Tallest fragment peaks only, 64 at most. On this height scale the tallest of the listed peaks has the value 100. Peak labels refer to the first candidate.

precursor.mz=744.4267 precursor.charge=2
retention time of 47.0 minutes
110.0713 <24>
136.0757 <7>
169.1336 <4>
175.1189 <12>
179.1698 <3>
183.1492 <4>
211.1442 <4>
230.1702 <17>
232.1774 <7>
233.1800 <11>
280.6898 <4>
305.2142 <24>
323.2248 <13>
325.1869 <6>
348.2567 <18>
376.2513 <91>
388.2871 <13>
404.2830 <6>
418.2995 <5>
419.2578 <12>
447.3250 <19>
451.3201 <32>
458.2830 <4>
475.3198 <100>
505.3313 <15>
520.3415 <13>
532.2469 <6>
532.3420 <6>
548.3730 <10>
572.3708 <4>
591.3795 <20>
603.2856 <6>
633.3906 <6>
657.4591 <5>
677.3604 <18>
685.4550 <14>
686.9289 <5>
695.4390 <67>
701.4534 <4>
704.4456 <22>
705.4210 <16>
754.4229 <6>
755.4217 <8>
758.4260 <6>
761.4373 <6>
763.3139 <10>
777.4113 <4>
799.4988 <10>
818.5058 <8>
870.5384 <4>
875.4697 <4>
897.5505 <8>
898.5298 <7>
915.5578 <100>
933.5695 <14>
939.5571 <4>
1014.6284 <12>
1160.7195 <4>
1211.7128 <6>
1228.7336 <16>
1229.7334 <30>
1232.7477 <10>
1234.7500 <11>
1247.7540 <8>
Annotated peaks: 451.3201 y1+ +K[TMTpro], 376.2513 b1+ +[TMTpro]-A, 475.3198 b2+ +V, 572.3708 b3+ +P, 685.4550 b4+ +L, 799.4988 b5+ +N, 870.5384 b6+ +A, 520.3415 y2-H3PO4+, 591.3795 y3-H3PO4+, 705.4210 y4-H3PO4+, 818.5058 y5-H3PO4+, 915.5578 y6-H3PO4+, 458.2830 y6-H3PO4++, 1014.6284 y7-H3PO4+, 939.5571 b7-H3PO4+, 348.2567 a1+, 447.3250 a2+, 657.4591 a4+, 695.4390 precursor-H3PO4++, 183.1492 int. PL-CO, 211.1442 int. PL, 325.1869 int. PLN, 305.2142 cleaved tag
Best hit: [TMTpro]-AVPLNAS[Phospho]K[TMTpro] (0.99)
Matched intensity: 60%
Bonds covered: 7 of 7
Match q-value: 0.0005
Neutral mass: 1486.839 Da
Stretches of unproven order: none

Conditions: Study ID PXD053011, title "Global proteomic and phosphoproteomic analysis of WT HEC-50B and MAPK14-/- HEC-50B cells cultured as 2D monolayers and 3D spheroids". Species: Homo sapiens. The sample: strain: HEC-50B; material: cells; time: 12 days culture; extract: phosphopeptides (Fe-NTA enrichment); mixed conditions: wild type and MAPK14 knockout, 2D monolayer and 3D spheroid; fraction: 1. Proteolysis was carried out with trypsin. Instrument: Orbitrap Exploris 480 (fragmentation by HCD).